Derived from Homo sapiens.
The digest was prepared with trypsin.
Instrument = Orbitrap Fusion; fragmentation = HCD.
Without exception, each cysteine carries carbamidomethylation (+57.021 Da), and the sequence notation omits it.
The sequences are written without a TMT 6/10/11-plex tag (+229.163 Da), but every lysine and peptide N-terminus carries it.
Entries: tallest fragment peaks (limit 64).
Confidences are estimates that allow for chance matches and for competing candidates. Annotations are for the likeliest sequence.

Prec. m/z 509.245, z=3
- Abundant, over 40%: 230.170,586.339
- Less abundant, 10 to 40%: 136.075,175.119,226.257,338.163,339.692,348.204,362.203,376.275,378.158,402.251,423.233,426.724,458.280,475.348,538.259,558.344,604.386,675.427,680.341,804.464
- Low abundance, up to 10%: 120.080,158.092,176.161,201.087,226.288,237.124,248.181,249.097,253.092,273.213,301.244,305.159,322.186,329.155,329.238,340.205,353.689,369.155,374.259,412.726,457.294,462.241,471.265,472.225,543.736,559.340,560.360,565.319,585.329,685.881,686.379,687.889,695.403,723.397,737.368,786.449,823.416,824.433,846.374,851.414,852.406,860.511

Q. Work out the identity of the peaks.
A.
| m/z | ion |
|---|---|
| 175.119 | y(1) |
| 322.186 | y(2) |
| 423.233 | y(3) |
| 538.259 | y(4) |
| 338.163 | y(5)(2+) |
| 846.374 | y(7) |
| 402.251 | b(2) |
| 565.319 | b(3) |
| 680.341 | b(4) |
| 737.368 | b(5) |
| 851.414 | b(6) |
| 158.092 | y(1)-NH3 |
| 305.159 | y(2)-NH3 |
| 329.155 | y(5)-H2O(2+) |
| 543.736 | b(8)-NH3(2+) |
| 273.213 | a(1) |
| 374.259 | a(2) |
| 823.416 | a(6) |
| 120.080 | Imm-F |
| 136.075 | Imm-Y |
| 230.170 | whole tag |

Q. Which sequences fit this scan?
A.
  ATYDGNHDTFR	confident, 99%

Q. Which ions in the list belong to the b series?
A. b2, b3, b4, b5 and b6.

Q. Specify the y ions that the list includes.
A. y1, y2, y3, y4, y5 and y7.

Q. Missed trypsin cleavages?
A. None.

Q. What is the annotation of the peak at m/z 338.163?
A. m/z 338.163 is identified as y(5)(2+), representing the last 5 residues (HDTFR), charge 2+.